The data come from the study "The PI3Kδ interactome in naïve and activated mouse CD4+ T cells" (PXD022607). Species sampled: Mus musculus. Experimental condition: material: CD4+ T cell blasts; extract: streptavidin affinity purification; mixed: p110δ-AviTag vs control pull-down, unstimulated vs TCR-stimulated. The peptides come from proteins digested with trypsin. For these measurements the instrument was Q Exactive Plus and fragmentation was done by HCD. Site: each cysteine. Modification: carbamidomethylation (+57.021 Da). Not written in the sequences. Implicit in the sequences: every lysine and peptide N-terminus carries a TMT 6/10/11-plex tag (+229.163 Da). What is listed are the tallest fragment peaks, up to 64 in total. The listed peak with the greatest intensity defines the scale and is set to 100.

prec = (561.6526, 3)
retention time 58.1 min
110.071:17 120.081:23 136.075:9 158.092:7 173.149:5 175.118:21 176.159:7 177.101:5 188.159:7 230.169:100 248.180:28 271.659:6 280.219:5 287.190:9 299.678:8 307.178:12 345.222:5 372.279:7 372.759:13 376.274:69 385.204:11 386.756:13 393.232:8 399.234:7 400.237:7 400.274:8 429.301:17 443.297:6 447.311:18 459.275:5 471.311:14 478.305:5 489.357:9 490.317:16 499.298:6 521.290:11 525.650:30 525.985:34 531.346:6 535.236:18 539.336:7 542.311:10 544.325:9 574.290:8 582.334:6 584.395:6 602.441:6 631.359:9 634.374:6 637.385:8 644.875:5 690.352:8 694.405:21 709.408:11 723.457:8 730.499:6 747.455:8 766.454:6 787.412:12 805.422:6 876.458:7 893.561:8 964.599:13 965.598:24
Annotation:
120.081 → Imm-F
230.169 → tag ion
376.274 → y1
459.275 → b3
490.317 → y2
542.311 → b4-H2O
631.359 → b5
637.385 → y3
694.405 → y4
787.412 → b7-H2O
805.422 → b7
876.458 → b8
Possible identities: {"ASATASSALGFNK": "firm, 99%"}
Chemical formula: C68[13C]8H125N17[15N]2O23; Theoretical neutral mass: 1681.9405 Da; Mass error: -2.7 ppm; Matched intensity: 35%; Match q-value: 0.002; Protein's organism: Mus musculus; Neutral mass: 1681.936 Da